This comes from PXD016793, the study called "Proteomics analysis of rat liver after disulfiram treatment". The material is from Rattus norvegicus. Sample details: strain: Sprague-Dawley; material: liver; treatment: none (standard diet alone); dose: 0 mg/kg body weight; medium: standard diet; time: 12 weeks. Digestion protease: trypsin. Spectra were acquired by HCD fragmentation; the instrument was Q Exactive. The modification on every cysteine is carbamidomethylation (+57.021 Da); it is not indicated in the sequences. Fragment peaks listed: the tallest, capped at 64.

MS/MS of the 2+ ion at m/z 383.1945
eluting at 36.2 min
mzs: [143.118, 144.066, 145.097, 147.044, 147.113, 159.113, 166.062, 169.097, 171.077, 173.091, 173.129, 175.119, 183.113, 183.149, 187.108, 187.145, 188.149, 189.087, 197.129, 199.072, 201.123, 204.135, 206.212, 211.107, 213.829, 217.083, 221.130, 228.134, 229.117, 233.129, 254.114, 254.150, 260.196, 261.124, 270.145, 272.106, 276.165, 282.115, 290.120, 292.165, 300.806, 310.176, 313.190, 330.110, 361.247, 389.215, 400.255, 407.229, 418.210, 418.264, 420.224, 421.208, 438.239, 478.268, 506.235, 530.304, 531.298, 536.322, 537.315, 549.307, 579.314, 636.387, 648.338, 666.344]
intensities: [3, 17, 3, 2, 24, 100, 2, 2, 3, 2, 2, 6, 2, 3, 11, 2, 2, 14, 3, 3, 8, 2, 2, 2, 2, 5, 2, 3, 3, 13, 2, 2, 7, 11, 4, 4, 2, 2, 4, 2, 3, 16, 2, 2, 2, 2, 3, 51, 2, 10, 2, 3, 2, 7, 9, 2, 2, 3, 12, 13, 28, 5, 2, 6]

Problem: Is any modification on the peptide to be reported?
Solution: No modifications to list.

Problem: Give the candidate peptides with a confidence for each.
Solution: DTMGTIK (confidence 98%)

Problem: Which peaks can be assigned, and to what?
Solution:
- y1+, 147.113
- a2+, 189.087
- y5+, 549.307
- y4+, 418.264
- y4-NH3++, 201.123
- y2+, 260.196
- b2+, 217.083
- b2-H2O+, 199.072
- y4-H2O+, 400.255
- y5-H2O+, 531.298
- b3-H2O+, 330.110
- y3+, 361.247

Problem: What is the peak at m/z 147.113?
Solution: m/z 147.113 is assigned as y1+, that is, the last residue (K), charge 1+.

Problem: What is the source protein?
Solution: Sulfotransferase 2A1 (Sult2a1, P15709), residues 189 to 195; number of other genes with the same peptide: 3.

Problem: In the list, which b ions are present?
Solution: b2.